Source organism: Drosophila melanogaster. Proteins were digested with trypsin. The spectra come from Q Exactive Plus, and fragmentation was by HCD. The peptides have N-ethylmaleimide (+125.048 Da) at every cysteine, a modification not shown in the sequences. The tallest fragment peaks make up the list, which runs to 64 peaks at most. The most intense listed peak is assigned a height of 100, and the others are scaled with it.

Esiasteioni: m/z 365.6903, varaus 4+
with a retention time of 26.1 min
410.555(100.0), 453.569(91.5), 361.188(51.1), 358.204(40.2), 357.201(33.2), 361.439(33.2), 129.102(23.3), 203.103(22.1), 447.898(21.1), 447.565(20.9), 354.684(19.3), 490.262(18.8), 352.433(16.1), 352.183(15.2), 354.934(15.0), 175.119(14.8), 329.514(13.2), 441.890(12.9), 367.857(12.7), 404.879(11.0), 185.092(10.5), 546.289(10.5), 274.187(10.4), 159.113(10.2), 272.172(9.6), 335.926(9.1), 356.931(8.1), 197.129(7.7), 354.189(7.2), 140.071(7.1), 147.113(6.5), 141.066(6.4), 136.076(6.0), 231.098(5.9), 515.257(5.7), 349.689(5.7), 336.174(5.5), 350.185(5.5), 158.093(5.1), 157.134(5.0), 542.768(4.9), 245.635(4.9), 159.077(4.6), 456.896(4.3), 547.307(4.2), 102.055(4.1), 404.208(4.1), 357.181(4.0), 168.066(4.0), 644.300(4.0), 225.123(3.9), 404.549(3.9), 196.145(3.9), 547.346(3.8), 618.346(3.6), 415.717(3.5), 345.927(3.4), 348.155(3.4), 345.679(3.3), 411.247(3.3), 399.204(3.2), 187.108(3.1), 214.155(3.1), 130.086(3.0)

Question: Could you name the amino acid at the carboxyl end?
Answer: Arginine (R).

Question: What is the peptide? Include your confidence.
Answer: TEKDRDTWRPR - 0.99

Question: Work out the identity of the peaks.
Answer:
102.055  immonium E
158.093  y1-NH3
175.119  y1
203.103  a2
231.098  b2
272.172  y2
329.514  y7(3+)
349.689  y5-NH3(2+)
358.204  y5(2+)
361.188  precursor-H2O(4+)
361.439  precursor-H2O(4+) isotope
367.857  y8(3+)
410.555  y9(3+)
411.247  y3-NH3
415.717  y6(2+)
453.569  y10(3+)
515.257  internal KDRD
542.768  y8-NH3(2+)

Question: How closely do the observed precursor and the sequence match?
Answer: -0.5 ppm, based on a calculated m/z of 365.6905.

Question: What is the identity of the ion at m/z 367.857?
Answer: The peak at m/z 367.857 is y8(3+): the last 8 residues (DRDTWRPR), charge 3+.

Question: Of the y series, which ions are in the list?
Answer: y1, y2, y5, y6, y7, y8, y9 and y10.

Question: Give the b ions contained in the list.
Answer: b2.